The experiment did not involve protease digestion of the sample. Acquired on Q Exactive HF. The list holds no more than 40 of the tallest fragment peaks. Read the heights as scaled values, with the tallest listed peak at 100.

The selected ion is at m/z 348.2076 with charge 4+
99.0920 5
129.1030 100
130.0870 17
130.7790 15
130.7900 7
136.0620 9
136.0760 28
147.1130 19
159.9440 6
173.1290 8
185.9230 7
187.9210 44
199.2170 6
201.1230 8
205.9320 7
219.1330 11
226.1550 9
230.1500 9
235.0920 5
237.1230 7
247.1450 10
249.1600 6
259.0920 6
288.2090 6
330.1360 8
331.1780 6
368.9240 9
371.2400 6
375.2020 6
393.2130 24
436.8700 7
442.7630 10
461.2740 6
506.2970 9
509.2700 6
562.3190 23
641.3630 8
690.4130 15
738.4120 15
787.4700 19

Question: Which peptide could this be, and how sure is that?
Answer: KTYIPPKGETKK
Confidence: near certain
Other contenders: nothing close

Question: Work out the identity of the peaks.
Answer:
ion	m/z
y1-H2O	129.1030
y1-NH3	130.0870
imm(Y)	136.0760
y1	147.1130
b2	230.1500
b3-H2O	375.2020
b3	393.2130
y8++	442.7630
b4	506.2970
internal PPKGE	509.2700
y5	562.3190
internal PKGETK	641.3630
y6	690.4130
y7	787.4700

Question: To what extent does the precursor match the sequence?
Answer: Error -1.0 ppm vs. calculated m/z 348.2080.